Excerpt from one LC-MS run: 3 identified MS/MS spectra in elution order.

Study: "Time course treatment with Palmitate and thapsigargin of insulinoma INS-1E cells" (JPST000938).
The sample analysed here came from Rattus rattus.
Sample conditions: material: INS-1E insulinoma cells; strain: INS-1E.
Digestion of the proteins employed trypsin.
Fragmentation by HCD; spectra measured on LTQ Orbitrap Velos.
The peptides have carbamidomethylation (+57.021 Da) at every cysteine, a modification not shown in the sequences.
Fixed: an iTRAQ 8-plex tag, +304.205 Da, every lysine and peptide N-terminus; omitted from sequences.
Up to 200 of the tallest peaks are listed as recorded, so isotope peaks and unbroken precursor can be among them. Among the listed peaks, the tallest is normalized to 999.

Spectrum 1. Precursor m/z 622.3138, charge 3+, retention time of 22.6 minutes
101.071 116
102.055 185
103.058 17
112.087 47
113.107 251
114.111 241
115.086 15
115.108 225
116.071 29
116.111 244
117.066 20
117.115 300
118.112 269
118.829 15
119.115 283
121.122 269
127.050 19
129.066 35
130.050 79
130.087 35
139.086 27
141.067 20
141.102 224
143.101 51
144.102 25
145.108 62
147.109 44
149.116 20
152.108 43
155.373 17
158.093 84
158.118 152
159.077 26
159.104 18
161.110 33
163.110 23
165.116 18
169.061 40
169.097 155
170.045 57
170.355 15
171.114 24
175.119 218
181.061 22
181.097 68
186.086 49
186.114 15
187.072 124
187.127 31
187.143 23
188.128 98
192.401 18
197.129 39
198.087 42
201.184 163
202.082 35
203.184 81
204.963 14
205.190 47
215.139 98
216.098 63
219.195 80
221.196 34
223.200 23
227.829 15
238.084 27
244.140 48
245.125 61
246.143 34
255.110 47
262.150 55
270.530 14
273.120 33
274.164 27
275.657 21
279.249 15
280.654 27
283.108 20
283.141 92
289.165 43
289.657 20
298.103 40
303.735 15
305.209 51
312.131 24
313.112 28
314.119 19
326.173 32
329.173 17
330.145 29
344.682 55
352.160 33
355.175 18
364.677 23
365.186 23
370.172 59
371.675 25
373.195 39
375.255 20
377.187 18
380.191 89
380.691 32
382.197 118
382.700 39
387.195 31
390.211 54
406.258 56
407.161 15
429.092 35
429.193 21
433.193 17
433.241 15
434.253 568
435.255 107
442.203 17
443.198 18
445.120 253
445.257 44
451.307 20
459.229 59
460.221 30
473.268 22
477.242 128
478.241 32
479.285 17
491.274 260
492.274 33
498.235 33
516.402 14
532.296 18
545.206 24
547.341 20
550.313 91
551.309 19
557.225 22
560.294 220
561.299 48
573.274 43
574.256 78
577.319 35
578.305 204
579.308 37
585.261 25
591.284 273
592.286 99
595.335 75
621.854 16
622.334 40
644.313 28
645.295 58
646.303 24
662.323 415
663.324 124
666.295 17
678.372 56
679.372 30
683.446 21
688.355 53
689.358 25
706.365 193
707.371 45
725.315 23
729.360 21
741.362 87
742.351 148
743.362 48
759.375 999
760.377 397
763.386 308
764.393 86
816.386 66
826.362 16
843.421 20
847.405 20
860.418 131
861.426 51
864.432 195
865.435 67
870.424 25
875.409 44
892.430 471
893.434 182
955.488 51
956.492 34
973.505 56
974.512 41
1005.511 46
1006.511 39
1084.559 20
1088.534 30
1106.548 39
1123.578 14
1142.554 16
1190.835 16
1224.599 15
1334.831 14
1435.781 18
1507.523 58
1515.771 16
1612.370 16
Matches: {"EGSQGELTPANSQSR": "99%"}
Error: -1.8 ppm | Bond coverage: 14 of 14 | From protein: COP9 signalosome complex subunit 1 (Gps1, P97834) | Location: 452-466 | Precursor neutral mass: 1863.920 Da | Order not shown by the fragments: none
Matched peaks: y7 (759.375), b1 (434.253), b6 (892.430), y6 (662.323), y7 13C (760.377), b5 (763.386), reporter ion (117.115), reporter ion (119.115), y5 (591.284), reporter ion (118.112), reporter ion (121.122), b2 (491.274), reporter ion (113.107), reporter ion (116.111), reporter ion (114.111), reporter ion (115.108), internal PA-CO (141.102), b3-H2O (560.294), y1 (175.119), b3 (578.305), a6 (864.432), b4 (706.365), immonium E (102.055), b6 13C (893.434), internal PA (169.097), y7-NH3 (742.351), y8 (860.418), y4 (477.242), internal GE (187.072), y6 13C (663.324), immonium Q (101.071), b1 13C (435.255), y5 13C (592.286), internal LT (215.139), internal PAN (283.141), a3 (550.313), y7^2 (380.191), y7-H2O (741.362), b5 13C (764.393), y1-NH3 (158.093), y5-NH3 (574.256), a6 13C (865.435), internal SQ (216.098), y2-NH3 (245.125), internal PANS (370.172), y4-H2O (459.229), y6-NH3 (645.295), y9 (973.505), a4 (678.372), a1 (406.258), y2 (262.150), y3 (390.211), b4-H2O (688.355), cleaved tag (305.209), y9-H2O (955.488), y8 13C (861.426), internal QG (186.086), y2-H2O (244.140), b3-H2O 13C (561.299), y7-NH3 13C (743.362), internal GSQ-H2O (255.110), immonium R-NH3 (112.087), b7 (1005.511), b4 13C (707.371), b6-NH3 (875.409), y5-H2O (573.274), internal SQ-H2O (198.087), y9 13C (974.512), internal GE-H2O (169.061), b7 13C (1006.511), internal LT-H2O (197.129), b8 (1106.548), b3 13C (579.308), internal NS (202.082), y9-H2O 13C (956.492), internal PANSQ (498.235), b2 13C (492.274), internal GSQ (273.120), y7^2 13C (380.691), y4 13C (478.241), y4-NH3 (460.221), b8-H2O (1088.534), a4 13C (679.372), internal NSQ (330.145), y12^2 (644.313), internal GE-CO (159.077), internal PANSQS (585.261), y7-NH3^2 (371.675), b4-H2O 13C (689.358), y6-NH3 13C (646.303), internal NSQ-H2O (312.131), internal LT-CO (187.143), b2-H2O (473.268), a3 13C (551.309), immonium E 13C (103.058), y11-NH3 (1142.554)

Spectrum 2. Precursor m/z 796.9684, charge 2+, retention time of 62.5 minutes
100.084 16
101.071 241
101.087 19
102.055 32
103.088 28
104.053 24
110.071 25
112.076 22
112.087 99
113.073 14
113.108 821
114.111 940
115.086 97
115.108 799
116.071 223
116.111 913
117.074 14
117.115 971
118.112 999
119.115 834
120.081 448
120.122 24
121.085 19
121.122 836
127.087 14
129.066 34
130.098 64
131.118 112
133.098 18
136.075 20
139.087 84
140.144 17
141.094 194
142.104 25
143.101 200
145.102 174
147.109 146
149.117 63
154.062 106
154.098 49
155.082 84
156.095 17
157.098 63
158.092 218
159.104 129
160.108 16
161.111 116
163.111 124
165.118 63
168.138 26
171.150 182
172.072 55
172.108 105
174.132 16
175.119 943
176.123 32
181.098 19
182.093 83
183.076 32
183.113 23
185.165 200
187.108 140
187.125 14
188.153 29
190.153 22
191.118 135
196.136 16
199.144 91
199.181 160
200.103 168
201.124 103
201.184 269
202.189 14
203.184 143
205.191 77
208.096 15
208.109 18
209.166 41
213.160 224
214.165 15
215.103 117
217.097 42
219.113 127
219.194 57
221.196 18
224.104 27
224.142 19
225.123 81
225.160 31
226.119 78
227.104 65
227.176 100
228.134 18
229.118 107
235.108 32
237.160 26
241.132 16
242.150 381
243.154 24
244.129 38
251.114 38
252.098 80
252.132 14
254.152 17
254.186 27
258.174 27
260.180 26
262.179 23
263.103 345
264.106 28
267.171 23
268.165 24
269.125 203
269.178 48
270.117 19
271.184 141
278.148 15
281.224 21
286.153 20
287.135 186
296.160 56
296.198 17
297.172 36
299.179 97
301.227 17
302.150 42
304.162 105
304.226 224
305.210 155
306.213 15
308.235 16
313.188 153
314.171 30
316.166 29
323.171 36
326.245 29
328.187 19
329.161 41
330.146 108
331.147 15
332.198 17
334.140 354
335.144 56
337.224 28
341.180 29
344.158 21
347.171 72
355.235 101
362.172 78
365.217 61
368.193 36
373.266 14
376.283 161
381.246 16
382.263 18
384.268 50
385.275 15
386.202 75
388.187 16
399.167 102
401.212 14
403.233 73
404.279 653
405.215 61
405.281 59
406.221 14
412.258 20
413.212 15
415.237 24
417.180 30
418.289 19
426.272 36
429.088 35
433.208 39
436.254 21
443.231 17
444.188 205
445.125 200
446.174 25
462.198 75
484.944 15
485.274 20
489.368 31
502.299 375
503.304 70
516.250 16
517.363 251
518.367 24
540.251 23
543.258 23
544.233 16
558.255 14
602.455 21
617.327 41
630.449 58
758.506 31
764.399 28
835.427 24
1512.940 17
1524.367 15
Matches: {"VLLQAFDVVER": "99%"}
Error: -1.1 ppm | Bond coverage: 10 of 10 | From protein: TGF-beta activated kinase 1/MAP3K7 binding protein 1 (Tab1, A0A0U1RRU5) | Location: 156-166 | Precursor neutral mass: 1591.922 Da | Order not shown by the fragments: none
Matched peaks: reporter ion (118.112), reporter ion (117.115), y1 (175.119), reporter ion (114.111), reporter ion (116.111), reporter ion (121.122), reporter ion (119.115), reporter ion (113.108), reporter ion (115.108), b1 (404.279), y4 (502.299), internal AFD (334.140), b2 (517.363), immonium Q (101.071), y1-NH3 (158.092), y2-NH3 (287.135), a1 (376.283), cleaved tag (305.210), internal LQA (313.188), y2 (304.162), internal LLQ (355.235), immonium R-NH3 (112.087), internal FDV (362.172), y3-NH3 (386.202), internal QAFD (462.198), y3 (403.233), internal QAF (347.171), y4 13C (503.304), b1 13C (405.281), b3 (630.449), internal AFD 13C (335.144), y5 (617.327), internal AFDV (433.208), internal LLQA (426.272), immonium E (102.055), y1 13C (176.123), b4 (758.506), a2 (489.368), internal DVV (314.171), y6 (764.399), reporter ion (120.122), b2 13C (518.367), y7 (835.427), a3 (602.455), y2-H2O (286.153), y4-NH3 (485.274), internal VVE (328.187), cleaved tag 13C (306.213)

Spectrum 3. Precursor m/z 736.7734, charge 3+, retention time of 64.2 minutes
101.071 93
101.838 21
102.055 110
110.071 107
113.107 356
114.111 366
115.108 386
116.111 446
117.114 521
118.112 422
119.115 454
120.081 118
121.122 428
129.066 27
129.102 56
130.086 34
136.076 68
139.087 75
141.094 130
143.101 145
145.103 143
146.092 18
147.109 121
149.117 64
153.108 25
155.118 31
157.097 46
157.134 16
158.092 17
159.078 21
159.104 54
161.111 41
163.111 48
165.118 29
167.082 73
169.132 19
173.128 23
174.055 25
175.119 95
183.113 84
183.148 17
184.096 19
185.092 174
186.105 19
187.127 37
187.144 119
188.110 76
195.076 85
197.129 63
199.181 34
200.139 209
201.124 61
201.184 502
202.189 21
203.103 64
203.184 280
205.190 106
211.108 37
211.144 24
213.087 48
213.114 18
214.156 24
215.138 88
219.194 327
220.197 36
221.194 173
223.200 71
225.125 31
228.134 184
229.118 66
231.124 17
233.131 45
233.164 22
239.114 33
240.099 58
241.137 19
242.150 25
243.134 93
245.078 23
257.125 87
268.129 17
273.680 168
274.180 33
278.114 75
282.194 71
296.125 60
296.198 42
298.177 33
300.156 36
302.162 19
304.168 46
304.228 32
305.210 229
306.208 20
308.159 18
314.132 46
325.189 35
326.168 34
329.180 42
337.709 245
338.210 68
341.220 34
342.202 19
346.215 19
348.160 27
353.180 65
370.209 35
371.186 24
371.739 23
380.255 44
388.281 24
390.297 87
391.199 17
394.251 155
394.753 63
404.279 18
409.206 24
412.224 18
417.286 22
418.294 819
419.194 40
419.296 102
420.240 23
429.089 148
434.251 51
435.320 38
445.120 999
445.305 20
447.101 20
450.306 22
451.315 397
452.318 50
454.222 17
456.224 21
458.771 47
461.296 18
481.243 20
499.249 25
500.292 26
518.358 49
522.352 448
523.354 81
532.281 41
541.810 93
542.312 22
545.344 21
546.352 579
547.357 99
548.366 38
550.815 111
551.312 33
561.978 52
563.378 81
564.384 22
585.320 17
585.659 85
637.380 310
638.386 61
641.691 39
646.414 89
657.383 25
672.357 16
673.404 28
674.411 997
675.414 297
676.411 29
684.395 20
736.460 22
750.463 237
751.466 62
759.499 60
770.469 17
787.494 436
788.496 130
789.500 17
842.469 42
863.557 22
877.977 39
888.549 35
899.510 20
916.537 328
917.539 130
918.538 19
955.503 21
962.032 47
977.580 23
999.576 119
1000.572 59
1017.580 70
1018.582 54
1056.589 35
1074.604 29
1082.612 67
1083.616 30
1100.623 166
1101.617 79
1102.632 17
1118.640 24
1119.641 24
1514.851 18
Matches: {"IQQIETTLNILDAK": "99%"}
Error: -0.1 ppm | Bond coverage: 12 of 13 | Precursor neutral mass: 2207.298 Da | Order not shown by the fragments: N9-I10
Matched peaks: b3 (674.411), b1 (418.294), b2 (546.352), reporter ion (117.114), reporter ion (119.115), y2 (522.352), reporter ion (116.111), b4 (787.494), reporter ion (121.122), reporter ion (118.112), y1 (451.315), reporter ion (115.108), reporter ion (114.111), reporter ion (113.107), b5 (916.537), y3 (637.380), b3 13C (675.414), y4 (750.463), cleaved tag (305.210), b7-H2O (1100.623), b4 13C (788.496), b5 13C (917.539), b6-H2O (999.576), immonium E (102.055), b1 13C (419.296), b2 13C (547.357), immonium Q (101.071), a3 (646.414), a1 (390.297), y2 13C (523.354), b7-H2O 13C (1101.617), b6 (1017.580), internal QIE-H2O (353.180), y4 13C (751.466), y3 13C (638.386), a4 (759.499), b6-H2O 13C (1000.572), b6 13C (1018.582), y1 13C (452.318), a2 (518.358), internal TLN (329.180), b2 13C2 (548.366), internal LDA (300.156), a5 (888.549), internal QQI (370.209), internal LNI (341.220), b3 13C2 (676.411), b3-NH3 (657.383), internal QQIE (499.249), internal QIE (371.186), b7 (1118.640), b7 13C (1119.641), y6 (977.580), cleaved tag 13C (306.208), b5-NH3 (899.510), internal ILD (342.202), b5 13C2 (918.538), b4 13C2 (789.500), b7-H2O 13C2 (1102.632), b4-NH3 (770.469)